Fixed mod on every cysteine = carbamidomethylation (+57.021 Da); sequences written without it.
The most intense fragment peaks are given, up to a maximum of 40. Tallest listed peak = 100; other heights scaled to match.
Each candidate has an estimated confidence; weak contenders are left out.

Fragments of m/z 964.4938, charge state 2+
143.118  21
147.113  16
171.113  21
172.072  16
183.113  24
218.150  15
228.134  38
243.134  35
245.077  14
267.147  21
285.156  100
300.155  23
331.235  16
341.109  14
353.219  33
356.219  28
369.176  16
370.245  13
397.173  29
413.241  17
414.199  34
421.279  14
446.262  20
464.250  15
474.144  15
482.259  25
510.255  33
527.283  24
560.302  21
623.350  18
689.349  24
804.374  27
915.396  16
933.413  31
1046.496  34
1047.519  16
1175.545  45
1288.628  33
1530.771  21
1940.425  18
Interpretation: LNGLELLELEDENDLAK (secure, 99%)
Chemical formula: C83H138N20O32; Mass error: -2.9 ppm; Matched intensity: 76%; Source protein: Cystathionine gamma-lyase (MMYC01_207497, A0A175VW34)
Peaks accounted for: 143.118 -> GL-28 internal, 147.113 -> y1, 171.113 -> GL internal, 172.072 -> NG internal, 218.150 -> y2, 228.134 -> b2, 243.134 -> LE internal, 245.077 -> ED internal, 267.147 -> b3-18, 285.156 -> b3, 300.155 -> GLE internal, 331.235 -> y3, 356.219 -> LEL internal, 413.241 -> GLEL internal, 414.199 -> NGLE internal, 446.262 -> y4, 474.144 -> DEND internal, 510.255 -> b5-17, 527.283 -> b5, 560.302 -> y5, 689.349 -> y6, 804.374 -> y7, 915.396 -> y8-18, 933.413 -> y8, 1046.496 -> y9, 1175.545 -> y10, 1288.628 -> y11, 1530.771 -> y13

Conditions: Sample species: Madurella mycetomatis. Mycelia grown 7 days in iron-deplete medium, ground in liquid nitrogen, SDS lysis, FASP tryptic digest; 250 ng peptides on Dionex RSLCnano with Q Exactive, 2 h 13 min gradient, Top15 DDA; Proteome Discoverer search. The sample: strain: MM55; material: mycelia; treatment: iron limitation; time: 7 days; medium: iron-deplete yeast nitrogen base with glucose and glutamine, pH 6.5; extract: SDS lysate, FASP tryptic digest. Digestion was done with trypsin. MS/MS on Q Exactive, fragmentation by HCD.